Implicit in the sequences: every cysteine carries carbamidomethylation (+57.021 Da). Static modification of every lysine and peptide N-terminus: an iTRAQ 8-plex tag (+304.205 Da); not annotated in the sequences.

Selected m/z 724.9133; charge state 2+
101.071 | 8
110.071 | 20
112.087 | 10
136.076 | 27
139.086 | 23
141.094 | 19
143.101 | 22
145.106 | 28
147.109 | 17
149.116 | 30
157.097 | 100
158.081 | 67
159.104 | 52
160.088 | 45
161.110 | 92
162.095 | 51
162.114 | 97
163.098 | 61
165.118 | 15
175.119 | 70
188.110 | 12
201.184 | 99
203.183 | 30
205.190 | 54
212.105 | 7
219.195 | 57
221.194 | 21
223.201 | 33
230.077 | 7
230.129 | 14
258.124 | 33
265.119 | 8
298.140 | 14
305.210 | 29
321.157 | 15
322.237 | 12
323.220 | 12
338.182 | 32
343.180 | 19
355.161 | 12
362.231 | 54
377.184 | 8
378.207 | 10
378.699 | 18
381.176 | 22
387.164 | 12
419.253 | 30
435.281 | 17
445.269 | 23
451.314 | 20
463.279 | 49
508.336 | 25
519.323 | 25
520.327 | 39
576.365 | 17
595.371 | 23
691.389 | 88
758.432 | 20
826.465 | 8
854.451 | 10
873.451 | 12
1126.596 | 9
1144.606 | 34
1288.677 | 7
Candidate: GTIDYSGK
Confidence: 99%
Next best: nothing close
PTMs: only the fixed ones | Chemical formula: C50[13C]14H105N15[15N]2O20 | Calculated monoisotopic mass: 1447.8132 Da | Intensity explained: 21% | Neutral mass: 1447.812 Da | Cleavage: one end was not made by the enzyme | Order not shown by the fragments: none
Peaks accounted for:
101.071 | 8 "unknown"
110.071 | 20 "unknown"
112.087 | 10 "unknown"
136.076 | 27 "Y immonium"
139.086 | 23 "unknown"
141.094 | 19 "unknown"
143.101 | 22 "unknown"
145.106 | 28 "unknown"
147.109 | 17 "unknown"
149.116 | 30 "unknown"
157.097 | 100 "unknown"
158.081 | 67 "unknown"
159.104 | 52 "unknown"
160.088 | 45 "unknown"
161.110 | 92 "unknown"
162.095 | 51 "unknown"
162.114 | 97 "unknown"
163.098 | 61 "unknown"
165.118 | 15 "unknown"
175.119 | 70 "unknown"
188.110 | 12 "unknown"
201.184 | 99 "unknown"
203.183 | 30 "unknown"
205.190 | 54 "unknown"
212.105 | 7 "unknown"
219.195 | 57 "unknown"
221.194 | 21 "unknown"
223.201 | 33 "unknown"
230.077 | 7 "unknown"
230.129 | 14 "unknown"
258.124 | 33 "unknown"
265.119 | 8 "unknown"
298.140 | 14 "unknown"
305.210 | 29 "cleaved tag"
321.157 | 15 "unknown"
322.237 | 12 "unknown"
323.220 | 12 "unknown"
338.182 | 32 "unknown"
343.180 | 19 "unknown"
355.161 | 12 "unknown"
362.231 | 54 "b1"
377.184 | 8 "unknown"
378.207 | 10 "unknown"
378.699 | 18 "unknown"
381.176 | 22 "unknown"
387.164 | 12 "unknown"
419.253 | 30 "unknown"
435.281 | 17 "a2"
445.269 | 23 "b2-H2O"
451.314 | 20 "y1"
463.279 | 49 "b2"
508.336 | 25 "y2"
519.323 | 25 "unknown"
520.327 | 39 "unknown"
576.365 | 17 "b3"
595.371 | 23 "y3"
691.389 | 88 "b4"
758.432 | 20 "y4"
826.465 | 8 "unknown"
854.451 | 10 "b5"
873.451 | 12 "y5"
1126.596 | 9 "unknown"
1144.606 | 34 "unknown"
1288.677 | 7 "unknown"

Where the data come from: The sample was taken from Phaeodactylum tricornutum. Recorded for this sample: material: cells. Protease for the digest: trypsin. Instrument of acquisition: LTQ Orbitrap Velos.